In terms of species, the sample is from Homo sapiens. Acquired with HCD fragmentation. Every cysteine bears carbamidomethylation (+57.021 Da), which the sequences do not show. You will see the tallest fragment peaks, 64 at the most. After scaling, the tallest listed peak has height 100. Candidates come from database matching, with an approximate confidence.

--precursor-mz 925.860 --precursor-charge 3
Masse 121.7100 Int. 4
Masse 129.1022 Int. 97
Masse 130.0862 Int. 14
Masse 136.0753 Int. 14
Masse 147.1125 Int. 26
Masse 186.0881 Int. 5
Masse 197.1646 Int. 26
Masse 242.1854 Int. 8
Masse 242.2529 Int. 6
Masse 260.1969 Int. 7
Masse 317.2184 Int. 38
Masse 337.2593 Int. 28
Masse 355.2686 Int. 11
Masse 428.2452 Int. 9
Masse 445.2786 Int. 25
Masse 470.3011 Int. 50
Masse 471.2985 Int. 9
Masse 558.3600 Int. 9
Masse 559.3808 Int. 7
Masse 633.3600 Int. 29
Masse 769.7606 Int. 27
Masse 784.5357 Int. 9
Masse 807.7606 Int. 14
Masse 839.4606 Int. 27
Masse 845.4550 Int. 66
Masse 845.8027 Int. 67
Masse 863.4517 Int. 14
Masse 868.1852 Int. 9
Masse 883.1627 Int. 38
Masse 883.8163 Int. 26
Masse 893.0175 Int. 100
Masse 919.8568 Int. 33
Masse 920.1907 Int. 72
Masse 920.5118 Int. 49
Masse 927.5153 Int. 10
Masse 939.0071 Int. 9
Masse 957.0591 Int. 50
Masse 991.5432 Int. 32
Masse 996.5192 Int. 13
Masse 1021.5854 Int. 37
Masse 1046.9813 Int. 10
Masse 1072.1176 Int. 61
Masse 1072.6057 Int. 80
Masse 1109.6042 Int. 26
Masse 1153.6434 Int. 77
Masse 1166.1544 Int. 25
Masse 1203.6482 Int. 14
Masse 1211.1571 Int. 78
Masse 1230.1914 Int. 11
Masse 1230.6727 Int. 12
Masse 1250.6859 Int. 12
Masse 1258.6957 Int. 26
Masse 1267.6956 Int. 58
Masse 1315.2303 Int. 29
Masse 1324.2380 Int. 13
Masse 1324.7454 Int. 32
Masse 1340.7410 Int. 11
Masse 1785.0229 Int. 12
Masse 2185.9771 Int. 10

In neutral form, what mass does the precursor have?
2774.558 Da, the result of (m/z minus 1.00728) times 3.

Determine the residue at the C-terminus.
The residue is lysine (K).

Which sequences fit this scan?
KLLDYTEKPLYENLRDILLQGLK (prob. 99%)

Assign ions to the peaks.
129.1022: y1-H2O+
130.0862: y1-NH3+
136.0753: imm(Y)
147.1125: y1+
186.0881: internal QG
242.1854: b2+
260.1969: y2+
317.2184: y3+
337.2593: b3-H2O+
355.2686: b3+
428.2452: y4-NH3+
445.2786: y4+
470.3011: b4+
558.3600: y5+
633.3600: b5+
784.5357: y7+
863.4517: b7+
883.1627: y22+++
893.0175: y15++
919.8568: precursor-H2O+++
920.1907: precursor-NH3+++
939.0071: b15++
957.0591: y16++
991.5432: b8+
996.5192: b16++
1021.5854: y17++
1072.1176: y18++
1109.6042: b18++
1153.6434: y19++
1166.1544: b19++
1211.1571: y20++
1230.1914: b20++
1258.6957: b21++
1267.6956: y21++
1315.2303: b22++
1324.2380: y22++
1324.7454: y22++ iso1
1785.0229: y15+